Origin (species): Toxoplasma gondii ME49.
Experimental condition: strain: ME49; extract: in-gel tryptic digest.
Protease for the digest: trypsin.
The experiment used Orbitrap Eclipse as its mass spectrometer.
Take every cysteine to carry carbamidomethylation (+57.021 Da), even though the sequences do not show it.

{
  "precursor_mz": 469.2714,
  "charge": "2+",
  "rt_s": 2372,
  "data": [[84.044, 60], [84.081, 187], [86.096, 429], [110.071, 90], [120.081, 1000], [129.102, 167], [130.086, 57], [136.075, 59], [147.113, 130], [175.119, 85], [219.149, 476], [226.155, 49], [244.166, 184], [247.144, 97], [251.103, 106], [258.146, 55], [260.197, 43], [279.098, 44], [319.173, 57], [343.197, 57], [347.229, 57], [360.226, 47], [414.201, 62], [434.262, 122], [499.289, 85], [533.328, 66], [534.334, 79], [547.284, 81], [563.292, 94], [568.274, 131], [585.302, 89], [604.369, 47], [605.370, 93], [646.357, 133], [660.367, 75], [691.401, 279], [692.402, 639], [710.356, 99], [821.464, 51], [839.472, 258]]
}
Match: VFSAVSSIK 99%
Modified residues: none; Theoretical neutral mass: 936.5280 Da; Mass error: +0.2 ppm; Intensity explained: 53%; Cleavages seen: 7 of 8; Protein match: Rhoptry neck protein RON5 (RON5, S8ERS3); Location: 1382-1390; Species: Toxoplasma gondii; Neutral mass: 936.528 Da
Assignments: 147.113 y1, 260.197 y2, 347.229 y3, 434.262 y4, 533.328 y5, 604.369 y6, 691.401 y7, 247.144 b2, 129.102 y1-H2O, 130.086 y1-NH3, 219.149 a2, 258.146 int(SAV), 84.081 imm K-NH3, 86.096 imm L/I, 120.081 imm F